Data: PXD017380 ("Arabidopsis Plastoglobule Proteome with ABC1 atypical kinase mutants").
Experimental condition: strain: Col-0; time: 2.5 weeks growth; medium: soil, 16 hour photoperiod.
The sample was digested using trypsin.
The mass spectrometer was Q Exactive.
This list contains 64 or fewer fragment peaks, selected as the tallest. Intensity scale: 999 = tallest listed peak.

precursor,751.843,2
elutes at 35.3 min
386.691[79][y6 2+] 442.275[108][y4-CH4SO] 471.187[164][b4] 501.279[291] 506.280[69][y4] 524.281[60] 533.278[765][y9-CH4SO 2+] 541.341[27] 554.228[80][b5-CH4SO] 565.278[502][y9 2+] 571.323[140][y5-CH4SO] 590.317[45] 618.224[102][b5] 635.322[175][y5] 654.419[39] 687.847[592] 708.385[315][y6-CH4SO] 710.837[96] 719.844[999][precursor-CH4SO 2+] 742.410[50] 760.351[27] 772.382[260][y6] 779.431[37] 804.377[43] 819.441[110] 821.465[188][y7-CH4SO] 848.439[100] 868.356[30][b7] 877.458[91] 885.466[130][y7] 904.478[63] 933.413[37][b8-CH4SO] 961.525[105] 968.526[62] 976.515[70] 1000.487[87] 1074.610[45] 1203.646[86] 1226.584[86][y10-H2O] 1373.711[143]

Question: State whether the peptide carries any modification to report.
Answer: Yes (cyclisation to pyroglutamate on the N-terminus, oxidation on M5 and oxidation on M11).

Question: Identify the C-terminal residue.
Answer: R = arginine.

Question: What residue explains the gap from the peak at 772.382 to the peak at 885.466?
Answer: The two peaks differ by 113.084; this matches leucine or isoleucine (L/I), residue mass 113.084.

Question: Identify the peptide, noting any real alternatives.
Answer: [-17.0265]-QFDPM[+15.9949]LHEAIM[+15.9949]R
Assignment confidence: near certain, 99%

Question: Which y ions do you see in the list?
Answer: y4, y5, y6, y7 and y9.

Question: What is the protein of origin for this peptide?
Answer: GrpE protein homolog (EMB1241, Q9XQC7), residues 252 to 263 (shared; other genes: 1).